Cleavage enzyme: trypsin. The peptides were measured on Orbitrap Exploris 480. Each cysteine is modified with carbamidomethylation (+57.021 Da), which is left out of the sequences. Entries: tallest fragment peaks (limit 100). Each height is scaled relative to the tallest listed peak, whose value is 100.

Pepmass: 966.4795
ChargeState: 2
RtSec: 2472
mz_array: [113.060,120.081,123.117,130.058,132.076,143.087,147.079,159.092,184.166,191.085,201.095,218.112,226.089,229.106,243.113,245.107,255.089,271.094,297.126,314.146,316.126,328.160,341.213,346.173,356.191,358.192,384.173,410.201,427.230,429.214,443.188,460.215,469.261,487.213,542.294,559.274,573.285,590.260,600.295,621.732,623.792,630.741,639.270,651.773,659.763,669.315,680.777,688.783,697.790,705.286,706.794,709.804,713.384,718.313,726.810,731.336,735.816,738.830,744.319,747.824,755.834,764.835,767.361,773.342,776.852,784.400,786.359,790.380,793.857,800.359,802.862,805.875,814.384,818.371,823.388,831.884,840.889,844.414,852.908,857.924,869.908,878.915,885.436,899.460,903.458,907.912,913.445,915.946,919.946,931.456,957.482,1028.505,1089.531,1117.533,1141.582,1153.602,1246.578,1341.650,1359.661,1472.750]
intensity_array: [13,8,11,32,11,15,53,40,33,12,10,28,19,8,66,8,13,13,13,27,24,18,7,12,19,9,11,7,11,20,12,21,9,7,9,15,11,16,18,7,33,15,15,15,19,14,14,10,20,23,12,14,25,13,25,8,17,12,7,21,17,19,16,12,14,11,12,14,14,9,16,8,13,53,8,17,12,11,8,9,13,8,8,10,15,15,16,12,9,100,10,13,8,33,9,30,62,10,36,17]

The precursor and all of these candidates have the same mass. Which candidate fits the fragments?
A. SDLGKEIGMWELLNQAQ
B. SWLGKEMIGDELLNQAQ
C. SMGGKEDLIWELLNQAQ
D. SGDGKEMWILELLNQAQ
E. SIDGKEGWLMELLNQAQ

Option C, SMGGKEDLIWELLNQAQ.

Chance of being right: 0.99
Peak assignments: 931.456 is b9 | 1246.578 is b11 | 147.079 is y1 | 818.371 is b8 | 159.092 is imm W | 1359.661 is b12 | 623.792 is b11++ | 1117.533 is b10 | 218.112 is y2 | 314.146 is internal NQA | 705.286 is b7 | 460.215 is y4 | 429.214 is internal IWE | 356.191 is internal LNQ | 328.160 is y3-H2O | 1472.750 is b13 | 913.445 is b9-H2O | 590.260 is b6 | 559.274 is b10++ | 903.458 is a9 | 790.380 is a8 | 191.085 is a2 | 443.188 is y4-NH3 | 346.173 is y3 | 427.230 is internal LNQA | 1341.650 is b12-H2O | 957.482 is precursor-H2O++ | 542.294 is internal LIWE | 857.924 is b15++ | 800.359 is b8-H2O